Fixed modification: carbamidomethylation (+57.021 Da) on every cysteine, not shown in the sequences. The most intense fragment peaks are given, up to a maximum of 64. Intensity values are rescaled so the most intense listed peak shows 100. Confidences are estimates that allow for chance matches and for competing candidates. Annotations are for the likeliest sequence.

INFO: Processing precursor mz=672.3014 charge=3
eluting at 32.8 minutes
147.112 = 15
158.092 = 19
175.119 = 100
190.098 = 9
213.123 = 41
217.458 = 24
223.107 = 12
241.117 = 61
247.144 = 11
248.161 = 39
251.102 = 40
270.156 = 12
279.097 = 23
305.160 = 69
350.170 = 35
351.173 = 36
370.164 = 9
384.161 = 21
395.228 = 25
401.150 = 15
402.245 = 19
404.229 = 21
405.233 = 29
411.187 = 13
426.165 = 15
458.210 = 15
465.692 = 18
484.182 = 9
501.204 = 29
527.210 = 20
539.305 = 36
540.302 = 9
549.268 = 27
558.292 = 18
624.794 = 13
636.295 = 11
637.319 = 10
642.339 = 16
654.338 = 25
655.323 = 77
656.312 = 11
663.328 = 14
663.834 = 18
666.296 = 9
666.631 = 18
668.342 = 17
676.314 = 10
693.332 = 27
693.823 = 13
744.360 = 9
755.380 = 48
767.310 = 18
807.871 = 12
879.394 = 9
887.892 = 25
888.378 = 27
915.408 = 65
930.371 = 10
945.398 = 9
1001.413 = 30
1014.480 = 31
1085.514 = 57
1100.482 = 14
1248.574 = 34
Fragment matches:
175.119	y1 +R
402.245	y3 +QV
539.305	y4 +H
270.156	y4^2+
668.342	y5 +E
755.380	y6 +S
915.408	y7 +C
458.210	y7^2+
1014.480	y8 +V
1085.514	y9 +A
1248.574	y10 +Y
624.794	y10^2+
693.332	y11^2+ +H
807.871	y13^2+ +TQ
887.892	y14^2+ +C
945.398	y15^2+ +D
241.117	b2 +(+26.02)-VD
401.150	b3 +C
767.310	b6 +TQH
384.161	b6^2+
930.371	b7 +Y
465.692	b7^2+
1001.413	b8 +A
501.204	b8^2+
1100.482	b9 +V
158.092	y1-17
223.107	b2-18
484.182	b4-18
213.123	a2
666.296	precursor-18^3+
666.631	precursor-17^3+
Leading candidate: (+26.02)-VDCTQHYAVCSEHQVR
Probability: 80%
Precursor neutral mass: 2013.882 Da

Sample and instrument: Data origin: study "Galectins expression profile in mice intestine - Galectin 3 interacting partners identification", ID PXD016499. Species: Mus musculus. The study asks whether glycolipid- and galectin-driven (GL-Lect) endocytosis operates in mouse intestinal enterocytes. Galectins in jejunum enterocyte lysates were enriched with lactose beads and identified by MS. His-tagged galectin-3 bound to jejunum (versus PBS alone) was pulled down with Ni-NTA to identify its binding partners. Recorded for this sample: strain: C57BL/6; material: jejunum enterocytes. Proteins were proteolysed with trypsin. Ions fragmented via HCD.